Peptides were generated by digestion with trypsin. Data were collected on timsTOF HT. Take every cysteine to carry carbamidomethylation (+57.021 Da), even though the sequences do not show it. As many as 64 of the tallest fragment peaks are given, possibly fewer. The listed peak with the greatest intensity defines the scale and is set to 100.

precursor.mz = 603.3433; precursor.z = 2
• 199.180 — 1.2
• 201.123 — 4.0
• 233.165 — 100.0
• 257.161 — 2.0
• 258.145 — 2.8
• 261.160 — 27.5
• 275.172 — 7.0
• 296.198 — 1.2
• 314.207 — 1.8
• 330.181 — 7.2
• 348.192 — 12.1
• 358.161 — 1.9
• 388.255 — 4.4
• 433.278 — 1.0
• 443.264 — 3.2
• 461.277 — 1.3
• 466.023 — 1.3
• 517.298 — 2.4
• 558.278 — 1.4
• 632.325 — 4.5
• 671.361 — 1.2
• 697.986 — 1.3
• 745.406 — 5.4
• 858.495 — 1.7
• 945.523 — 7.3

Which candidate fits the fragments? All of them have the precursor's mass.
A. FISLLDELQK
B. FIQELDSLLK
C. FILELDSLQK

FISLLDELQK (A). b and y ions matched: 10 for A, 2 for B and 4 for C.

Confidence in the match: near certain
Ion assignments:
- y2, 275.172
- y3, 388.255
- y4, 517.298
- y5, 632.325
- y6, 745.406
- y7, 858.495
- y8, 945.523
- b2, 261.160
- b3, 348.192
- b4, 461.277
- y2-H2O, 257.161
- y2-NH3, 258.145
- b3-H2O, 330.181
- b4-H2O, 443.264
- a2, 233.165
- a4, 433.278
- internal-IS, 201.123
- internal-ISL-H2O, 296.198
- internal-ISL, 314.207
- internal-LDE, 358.161